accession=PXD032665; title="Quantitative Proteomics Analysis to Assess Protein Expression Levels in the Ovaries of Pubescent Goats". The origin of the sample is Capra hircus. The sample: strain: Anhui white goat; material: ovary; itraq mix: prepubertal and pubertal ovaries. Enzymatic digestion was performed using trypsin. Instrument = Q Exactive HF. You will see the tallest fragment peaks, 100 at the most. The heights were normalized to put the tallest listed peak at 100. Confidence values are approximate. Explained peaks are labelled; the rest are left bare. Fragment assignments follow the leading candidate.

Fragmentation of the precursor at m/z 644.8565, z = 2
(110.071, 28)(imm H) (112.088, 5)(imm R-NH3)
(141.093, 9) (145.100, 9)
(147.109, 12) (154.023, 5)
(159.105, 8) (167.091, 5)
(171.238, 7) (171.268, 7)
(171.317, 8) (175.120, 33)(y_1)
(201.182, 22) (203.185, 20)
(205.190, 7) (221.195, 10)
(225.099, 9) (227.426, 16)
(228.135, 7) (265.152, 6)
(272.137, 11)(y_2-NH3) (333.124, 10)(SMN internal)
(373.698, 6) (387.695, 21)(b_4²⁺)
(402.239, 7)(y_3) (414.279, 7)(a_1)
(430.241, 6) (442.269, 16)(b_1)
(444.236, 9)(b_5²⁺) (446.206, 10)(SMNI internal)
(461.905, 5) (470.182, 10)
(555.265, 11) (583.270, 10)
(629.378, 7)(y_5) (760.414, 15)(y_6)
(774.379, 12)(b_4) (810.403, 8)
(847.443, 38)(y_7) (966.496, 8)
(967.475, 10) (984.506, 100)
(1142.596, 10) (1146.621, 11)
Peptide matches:
  [+304.2054]-HSMNILNR	98%
Theoretical neutral mass: 1287.7024 Da; Error: -3.1 ppm; Intensity explained: 39%; Observed mass: 1287.698 Da; Residues the ladder does not order: L6-N7